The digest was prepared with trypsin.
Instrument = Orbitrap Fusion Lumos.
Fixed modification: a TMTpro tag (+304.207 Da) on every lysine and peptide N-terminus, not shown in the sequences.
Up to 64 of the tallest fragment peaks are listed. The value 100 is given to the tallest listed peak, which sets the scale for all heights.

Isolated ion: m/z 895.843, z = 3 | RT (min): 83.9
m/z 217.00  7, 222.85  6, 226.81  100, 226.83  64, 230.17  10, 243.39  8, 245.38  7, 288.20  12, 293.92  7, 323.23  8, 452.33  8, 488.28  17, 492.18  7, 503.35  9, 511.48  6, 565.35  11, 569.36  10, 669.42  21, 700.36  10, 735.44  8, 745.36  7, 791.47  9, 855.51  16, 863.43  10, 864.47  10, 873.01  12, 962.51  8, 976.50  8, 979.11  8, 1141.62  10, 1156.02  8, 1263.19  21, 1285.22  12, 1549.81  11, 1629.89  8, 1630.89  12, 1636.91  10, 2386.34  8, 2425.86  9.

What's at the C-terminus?
The residue is arginine (R).

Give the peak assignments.
y2 +LR 288.20
y4 +AE 488.28
y6 +PD 700.36
y7 +Y 863.43
y8 +L 976.50
y17^2+ 1141.62
b2 +VV 503.35
b5^2+ +SKD 569.36
b7^2+ +SL 669.42
b9^2+ +ML 791.47
b10^2+ +Q 855.51

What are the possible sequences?
#1 VVSKDSLMLQLYPDAELR, 99%

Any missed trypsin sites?
Number missed: 1, directly after K4.